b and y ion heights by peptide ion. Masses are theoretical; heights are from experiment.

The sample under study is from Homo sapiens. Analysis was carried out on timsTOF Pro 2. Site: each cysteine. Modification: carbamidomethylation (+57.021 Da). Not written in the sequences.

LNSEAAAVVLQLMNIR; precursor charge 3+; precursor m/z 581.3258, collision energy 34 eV
402.246|56.2 y3
444.260|76.9 y7++
515.246|95.0 b5
533.286|33.9 y4
586.283|38.0 b6
646.370|100.0 y5
657.320|66.9 b7
774.429|94.2 y6
855.457|29.8 b9
887.513|62.0 y7
986.582|33.1 y8
1209.684|8.3 b12

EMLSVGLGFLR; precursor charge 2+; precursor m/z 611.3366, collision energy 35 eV
374.174|37.8 b3
435.271|35.2 y3
461.206|33.0 b4
492.293|36.5 y4
560.275|27.4 b5
605.377|40.4 y5
617.296|30.9 b6
662.398|87.0 y6
761.467|27.8 y7
848.499|100.0 y8
961.583|41.7 y9

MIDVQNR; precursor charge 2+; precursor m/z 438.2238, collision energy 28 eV
360.159|37.4 b3
417.220|11.7 y3
516.289|75.7 y4
631.316|100.0 y5
701.329|44.2 b6
744.400|90.3 y6